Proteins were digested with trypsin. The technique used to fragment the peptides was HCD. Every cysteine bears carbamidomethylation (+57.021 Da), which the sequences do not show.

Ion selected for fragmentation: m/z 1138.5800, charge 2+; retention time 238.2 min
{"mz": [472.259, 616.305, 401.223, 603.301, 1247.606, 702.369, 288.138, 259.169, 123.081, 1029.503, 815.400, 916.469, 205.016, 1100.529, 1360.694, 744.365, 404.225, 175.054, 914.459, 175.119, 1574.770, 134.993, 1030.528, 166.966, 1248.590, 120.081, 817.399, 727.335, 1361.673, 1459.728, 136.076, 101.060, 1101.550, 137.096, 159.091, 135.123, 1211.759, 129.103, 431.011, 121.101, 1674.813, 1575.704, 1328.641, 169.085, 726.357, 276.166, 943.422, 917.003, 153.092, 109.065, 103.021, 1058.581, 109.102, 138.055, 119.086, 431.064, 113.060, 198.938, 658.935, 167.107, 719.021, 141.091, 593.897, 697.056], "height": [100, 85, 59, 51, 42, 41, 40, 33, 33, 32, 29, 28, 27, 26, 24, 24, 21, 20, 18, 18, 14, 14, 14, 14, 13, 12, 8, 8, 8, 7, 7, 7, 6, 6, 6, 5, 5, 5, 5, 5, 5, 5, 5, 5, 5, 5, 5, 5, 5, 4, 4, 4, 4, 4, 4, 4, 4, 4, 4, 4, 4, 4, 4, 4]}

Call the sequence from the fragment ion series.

A neutral mass of 2275.145 Da follows from the precursor at m/z 1138.5800 with charge 2+.

Start at 19.018 (water plus a proton) and follow the y series from the C-terminus:
y1 175.119: +156.101 = R
y2 276.166: +101.047 = T
y3 404.225: +128.059 = Q
y5 616.305: +212.080 = perhaps D + P (order unknown)
y6 744.365: +128.060 = Q
y7 815.400: +71.035 = A
y8 914.459: +99.059 = V
y9 1029.503: +115.044 = D
y10 1100.529: +71.026 = A
y11 1247.606: +147.077 = F
y12 1360.694: +113.088 = L/I
y14 1574.770: +214.076 = perhaps D + V (order unknown)
Gap from the last y ion to MH+: 701.38 = an unread stretch

b series, read from the N-terminus, beginning at a proton (1.007):
b(n) 175.054: +174.047 = tentatively S + S
b(n) 288.138: +113.084 = L/I
b(n) 401.223: +113.085 = L/I
b(n) 472.259: +71.036 = A
b(n) 603.301: +131.042 = M
b(n) 702.369: +99.068 = V
b(n) 817.399: +115.030 = D
b(n) 916.469: +99.070 = V

Result: <gap 174.047>LLAMVDVLFADVAQ<gap 212.080>QTR, incomplete where a mass is shown. Each L may be isoleucine.

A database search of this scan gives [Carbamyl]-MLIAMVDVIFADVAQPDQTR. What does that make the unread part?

- [Carbamyl]-M: calculated 174.046, observed 174.047
- PD: calculated 212.080, observed 212.080
Whole peptide: calculated 2275.134 Da, measured 2275.145.

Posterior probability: 99%
Ions assigned:
175.12	y1
276.17	y2
404.23	y3
616.31	y5
744.37	y6
815.40	y7
914.46	y8
1029.50	y9
1100.53	y10
1247.61	y11
1360.69	y12
1574.77	y14
175.05	b1
288.14	b2
401.22	b3
472.26	b4
603.30	b5
702.37	b6
817.40	b7
916.47	b8
726.36	y6-18
727.34	y6-17
120.08	imm F